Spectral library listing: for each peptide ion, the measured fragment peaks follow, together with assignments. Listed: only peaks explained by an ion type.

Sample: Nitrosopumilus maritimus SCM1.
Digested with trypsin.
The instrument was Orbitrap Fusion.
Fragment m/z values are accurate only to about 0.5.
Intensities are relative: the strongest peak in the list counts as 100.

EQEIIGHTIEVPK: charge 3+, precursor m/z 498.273
129.1 [74] y1-H2O
147.2 [28] y1
226.2 [21] y2-H2O
240.2 [79] b2-H2O
244.2 [100] y2
258.2 [16] b2
343.3 [12] y3
369.3 [54] b3-H2O
412.3 [28] y7²⁺
440.9 [52] y8²⁺
454.3 [12] y4-H2O
553.9 [26] y10²⁺
585.4 [15] y5
618.4 [17] y11²⁺
686.5 [30] y6
687.4 [13] y6 M+1
880.6 [22] y8
881.5 [15] y8 M+1
993.6 [12] y9
How sure: very strong, 99%

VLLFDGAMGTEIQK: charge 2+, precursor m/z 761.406
129.1 [10] y1-H2O
147.1 [10] y1
185.2 [52] a2
213.2 [100] b2
258.2 [11] y2-NH3
275.2 [12] y2
326.3 [32] b3
388.3 [11] y3
445.4 [5] a4
517.3 [8] y4
588.3 [5] b5
618.4 [8] y5
675.4 [38] y6
676.3 [8] y6 M+1
698.4 [8] b7-H2O
788.5 [5] y7-H2O
806.5 [38] y7
807.5 [11] y7 M+1
877.5 [14] y8
878.5 [6] y8 M+1
934.5 [52] y9
935.5 [18] y9 M+1
1032.5 [5] y10-NH3
1049.5 [76] y10
1050.5 [37] y10 M+1
1178.7 [7] y11-H2O
1196.6 [75] y11
1197.6 [40] y11 M+1
1309.7 [31] y12
1310.7 [21] y12 M+1
How sure: very strong, 99%

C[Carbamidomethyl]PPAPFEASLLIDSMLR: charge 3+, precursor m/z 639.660
175.1 [21] y1
258.1 [8] b2
270.2 [7] y2-H2O
288.2 [7] y2
426.2 [22] b4
470.2 [35] b9-H2O²⁺
479.2 [8] b9²⁺
506.3 [38] y4
523.2 [7] b5
603.4 [7] y5-H2O
621.3 [62] y5
622.3 [17] y5 M+1
670.3 [16] b6
716.4 [11] y6-H2O
734.5 [100] y6
735.4 [27] y6 M+1
799.4 [19] b7
800.4 [8] b7 M+1
847.5 [67] y7
848.5 [25] y7 M+1
870.4 [22] b8
939.4 [48] b9-H2O
940.4 [21] b9-H2O M+1
957.4 [21] b9
960.6 [7] y8
1047.6 [9] y9
1070.6 [15] b10
How sure: very strong, 99%

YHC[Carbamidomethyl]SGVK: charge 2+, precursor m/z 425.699
110.1 [18] imm(H)
129.1 [64] y1-H2O
147.1 [25] y1
228.2 [9] y2-H2O
273.2 [35] a2
301.1 [62] b2
344.3 [100] y6²⁺
390.2 [19] y4
461.1 [21] b3
533.3 [18] y5-NH3
550.4 [47] y5
605.4 [9] b5
687.4 [23] y6
688.2 [9] y6 M+1
704.3 [9] b6
How sure: very strong, 99%